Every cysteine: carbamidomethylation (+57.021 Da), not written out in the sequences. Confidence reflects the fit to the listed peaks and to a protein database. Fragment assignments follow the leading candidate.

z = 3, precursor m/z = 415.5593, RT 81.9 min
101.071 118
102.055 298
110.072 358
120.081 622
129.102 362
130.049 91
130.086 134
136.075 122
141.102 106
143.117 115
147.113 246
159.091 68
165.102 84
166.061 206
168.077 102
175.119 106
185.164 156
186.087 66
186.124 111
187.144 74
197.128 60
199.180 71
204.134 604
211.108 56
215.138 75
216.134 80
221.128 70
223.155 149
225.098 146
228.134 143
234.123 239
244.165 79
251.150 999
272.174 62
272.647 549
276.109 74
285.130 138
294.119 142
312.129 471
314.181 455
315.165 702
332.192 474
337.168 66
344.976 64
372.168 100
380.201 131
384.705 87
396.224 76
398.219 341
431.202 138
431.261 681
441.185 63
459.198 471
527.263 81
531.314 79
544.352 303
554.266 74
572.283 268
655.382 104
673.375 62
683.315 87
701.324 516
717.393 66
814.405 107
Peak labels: imm. Q (101.07); imm. E (102.06); imm. H (110.07); imm. F (120.08); y1-H2O+ (129.10); y1-NH3+ (130.09); y1+ (147.11); int QG (186.09); y2-H2O+ (186.12); y2+ (204.13); y4++ (216.13); int SH (225.10); int VQ (228.13); b3-H2O+ (294.12); b3+ (312.13); y3-H2O+ (314.18); y3-NH3+ (315.17); y3+ (332.19); int SHF (372.17); int HFL (398.22); a4+ (431.20); y4+ (431.26); b4-H2O+ (441.19); b4+ (459.20); int HFLE (527.26); b5-H2O+ (554.27); b5+ (572.28); y6-H2O+ (655.38); b6-H2O+ (683.32); b6+ (701.32); b7+ (814.41)
Top hit: SSHFLELVQGK
ID confidence: very strong
Molecular formula: C56H89N15O17
Bonds covered: 8 of 10
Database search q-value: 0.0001
From protein: Dimethylaniline monooxygenase [N-oxide-forming] 4 (Fmo4, Q8VHG0)
Position in protein: 532-542
Taxon: Mus musculus
Measured neutral mass: 1243.656 Da

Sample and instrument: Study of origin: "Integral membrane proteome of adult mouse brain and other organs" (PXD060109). Derived from Mus musculus. The sample: genotype: wild type; material: intestine; extract: integral membrane fraction (carbonate-extracted); time: adult. Proteins were digested with trypsin.